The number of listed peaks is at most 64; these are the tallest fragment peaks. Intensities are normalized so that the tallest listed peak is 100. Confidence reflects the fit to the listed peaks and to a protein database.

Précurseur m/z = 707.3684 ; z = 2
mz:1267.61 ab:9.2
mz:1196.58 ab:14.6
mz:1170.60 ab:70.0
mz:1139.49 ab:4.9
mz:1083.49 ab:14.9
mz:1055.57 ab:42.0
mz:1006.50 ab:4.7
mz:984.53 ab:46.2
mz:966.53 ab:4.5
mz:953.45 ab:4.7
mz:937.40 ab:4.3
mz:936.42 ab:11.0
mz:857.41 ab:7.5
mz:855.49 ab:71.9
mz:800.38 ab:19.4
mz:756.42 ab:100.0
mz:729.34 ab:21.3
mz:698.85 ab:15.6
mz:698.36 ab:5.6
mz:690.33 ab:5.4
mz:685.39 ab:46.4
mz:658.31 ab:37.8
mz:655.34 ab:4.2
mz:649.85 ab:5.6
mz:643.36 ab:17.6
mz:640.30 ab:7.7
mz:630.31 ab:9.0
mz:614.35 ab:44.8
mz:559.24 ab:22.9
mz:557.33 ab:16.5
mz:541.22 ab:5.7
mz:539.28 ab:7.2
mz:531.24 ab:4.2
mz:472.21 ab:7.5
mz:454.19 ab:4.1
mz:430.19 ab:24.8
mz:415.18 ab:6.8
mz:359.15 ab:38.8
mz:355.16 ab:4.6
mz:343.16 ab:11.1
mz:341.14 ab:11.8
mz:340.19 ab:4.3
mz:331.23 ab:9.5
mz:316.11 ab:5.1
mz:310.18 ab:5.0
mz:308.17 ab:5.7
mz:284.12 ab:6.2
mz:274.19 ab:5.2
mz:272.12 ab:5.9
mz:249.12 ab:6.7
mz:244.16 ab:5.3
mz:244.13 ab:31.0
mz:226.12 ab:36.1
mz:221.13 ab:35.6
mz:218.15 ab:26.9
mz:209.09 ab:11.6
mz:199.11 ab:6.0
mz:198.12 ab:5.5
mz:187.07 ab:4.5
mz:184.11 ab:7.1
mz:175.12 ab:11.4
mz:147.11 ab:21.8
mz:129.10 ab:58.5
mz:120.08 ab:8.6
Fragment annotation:
mz,ion
147.11,y1
218.15,y2
331.23,y3
557.33,y5
614.35,y6
685.39,y7
756.42,y8
855.49,y9
984.53,y10
1055.57,y11
1170.60,y12
649.85,y13^2+
244.13,b2
359.15,b3
430.19,b4
559.24,b5
658.31,b6
729.34,b7
800.38,b8
857.41,b9
1083.49,b11
1196.58,b12
1267.61,b13
129.10,y1-18
966.53,y10-18
226.12,b2-18
341.14,b3-18
541.22,b5-18
640.30,b6-18
531.24,a5
630.31,a6
698.36,precursor-18^2+
698.85,precursor-17^2+
187.07,internal-DA
284.12,internal-GPE
316.11,internal-DAE
340.19,internal-PEI
355.16,internal-AGPE
415.18,internal-DAEV
Proposed sequence: DKDAEVAAGPEIAK (very strong)
Mods: none
Precursor error: +5.3 ppm
Intensity explained: 82%
Backbone bonds with an ion: 12 of 13
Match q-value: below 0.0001
Observed mass: 1412.722 Da

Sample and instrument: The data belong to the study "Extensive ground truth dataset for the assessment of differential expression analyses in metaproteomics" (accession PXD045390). FASP (pure cultures, matrix 1) or S-Trap (matrices 2, 3) lysis and tryptic digestion, C18 desalting; peptides mixed at defined ratios; 1 µg on 75 cm C18 nanoLC, 140 min gradient, Orbitrap Exploris 480 DDA top15. Protease: trypsin. These are HCD spectra acquired on Orbitrap Exploris 480.